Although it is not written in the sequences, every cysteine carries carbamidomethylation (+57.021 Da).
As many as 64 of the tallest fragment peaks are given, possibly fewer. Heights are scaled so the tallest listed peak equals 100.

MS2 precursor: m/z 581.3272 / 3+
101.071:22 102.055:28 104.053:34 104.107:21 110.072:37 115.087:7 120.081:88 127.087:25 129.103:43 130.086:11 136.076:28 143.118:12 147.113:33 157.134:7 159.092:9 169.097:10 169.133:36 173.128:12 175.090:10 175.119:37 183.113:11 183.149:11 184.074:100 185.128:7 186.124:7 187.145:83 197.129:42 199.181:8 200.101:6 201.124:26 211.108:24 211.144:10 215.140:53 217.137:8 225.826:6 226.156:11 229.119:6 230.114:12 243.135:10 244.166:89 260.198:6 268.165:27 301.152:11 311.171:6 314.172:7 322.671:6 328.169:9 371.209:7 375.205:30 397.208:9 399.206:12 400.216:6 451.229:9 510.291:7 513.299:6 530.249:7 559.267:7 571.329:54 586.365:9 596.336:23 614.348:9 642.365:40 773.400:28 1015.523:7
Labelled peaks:
- 147.113: y1 +K
- 244.166: y2 +P
- 375.205: y3 +M
- 571.329: y5 +PV
- 642.365: y6 +A
- 773.400: y7 +M
- 1015.523: y9 +EL
- 215.140: b2 +TL
- 614.348: b6
- 129.103: y1-H2O
- 130.086: y1-NH3
- 226.156: y2-H2O
- 197.129: b2-H2O
- 596.336: b6-H2O
- 187.145: a2
- 268.165: int(APV)
- 301.152: int(TQA)
- 314.172: int(ALE)
- 328.169: int(PVM)
- 399.206: int(MAPV)
- 101.071: Imm-Q
- 102.055: Imm-E
- 104.053: Imm-M
Ranked matches:
1. TLVTQALELMAPVMPK, probability 99%
Mods: none; Molecular formula: C78H136N18O22S2; Mass error: +4.6 ppm; Explained intensity: 51%; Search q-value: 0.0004; Protein: Histone acetylase complex subunit Paf400 (stk-18, Q7S7K6); Protein positions: 1929-1944; Species: Neurospora crassa; Observed mass: 1740.960 Da; Order taken from the database: T1-L2, V3-A6, E8-L9, P12-V13

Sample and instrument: The sample was obtained from Neurospora crassa. Digestion of the proteins employed trypsin. Note that the instrument was Q Exactive.